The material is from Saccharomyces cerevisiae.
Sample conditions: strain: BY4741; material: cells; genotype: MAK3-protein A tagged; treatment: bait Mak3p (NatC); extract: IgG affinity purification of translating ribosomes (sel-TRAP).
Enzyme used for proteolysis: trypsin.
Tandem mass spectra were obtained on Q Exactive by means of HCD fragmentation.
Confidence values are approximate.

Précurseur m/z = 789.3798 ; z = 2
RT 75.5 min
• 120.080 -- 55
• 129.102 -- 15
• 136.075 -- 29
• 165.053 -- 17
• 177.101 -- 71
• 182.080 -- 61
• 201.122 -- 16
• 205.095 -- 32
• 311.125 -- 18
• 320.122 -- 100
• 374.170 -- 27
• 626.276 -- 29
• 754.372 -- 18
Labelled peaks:
| m/z | ion |
|---|---|
| 182.080 | y1 |
| 626.276 | y5 |
| 754.372 | y6 |
| 205.095 | b2 |
| 320.122 | b3 |
| 177.101 | a2 |
| 374.170 | PFE internal |
| 120.080 | immonium F |
| 136.075 | immonium Y |
ID: GFDLDIYKPFEAY
Confidence: probable
Formula: C77H104N14O22
Theoretical neutral mass: 1576.7450 Da
Explained intensity: 87%
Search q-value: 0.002
Neutral mass: 1576.745 Da
Residues whose order the peaks leave open: G1-F2, L4-Y7, P9-A12